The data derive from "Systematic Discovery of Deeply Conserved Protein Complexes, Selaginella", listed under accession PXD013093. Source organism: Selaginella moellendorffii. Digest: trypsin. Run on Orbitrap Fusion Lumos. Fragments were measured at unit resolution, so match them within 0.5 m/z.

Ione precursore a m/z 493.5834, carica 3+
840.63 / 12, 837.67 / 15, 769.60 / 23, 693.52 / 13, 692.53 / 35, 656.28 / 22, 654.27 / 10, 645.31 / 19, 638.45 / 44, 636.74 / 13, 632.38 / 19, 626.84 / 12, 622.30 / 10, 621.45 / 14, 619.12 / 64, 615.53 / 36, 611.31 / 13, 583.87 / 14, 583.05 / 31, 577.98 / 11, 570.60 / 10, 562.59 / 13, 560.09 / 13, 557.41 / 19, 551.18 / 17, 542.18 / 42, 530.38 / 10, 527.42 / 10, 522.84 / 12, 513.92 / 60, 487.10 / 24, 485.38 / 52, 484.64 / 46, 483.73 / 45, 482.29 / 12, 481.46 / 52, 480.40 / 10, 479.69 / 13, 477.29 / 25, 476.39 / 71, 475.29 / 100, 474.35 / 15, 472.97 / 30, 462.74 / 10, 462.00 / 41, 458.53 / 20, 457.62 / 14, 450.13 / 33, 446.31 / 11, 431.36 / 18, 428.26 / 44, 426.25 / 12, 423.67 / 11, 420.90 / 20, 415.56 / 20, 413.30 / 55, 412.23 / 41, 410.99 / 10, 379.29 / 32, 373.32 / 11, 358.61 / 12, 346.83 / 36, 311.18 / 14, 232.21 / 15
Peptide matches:
1. GGTVLEVMAELM(+15.99)GR 99%
Chemical formula: C61H107N17O21S2; Calculated monoisotopic mass: 1477.7269 Da; Share of listed intensity explained: 29%; Bonds covered: 9 of 13; Precursor neutral mass: 1477.728 Da; Residues whose order the peaks leave open: G1-T3, E10-L11, G13-R14
Identified fragments: 232.21 [y2] | 346.83 [y6(2+)] | 379.29 [y3] | 412.23 [y7(2+)] | 428.26 [b5] | 462.00 [y8(2+)] | 485.38 [b10-H2O(2+)] | 551.18 [b11(2+)] | 557.41 [b6] | 583.05 [y10(2+)] | 615.53 [b12-H2O(2+)] | 621.45 [y5] | 632.38 [y11(2+)] | 656.28 [b7] | 692.53 [y6] | 693.52 [y6 M+1]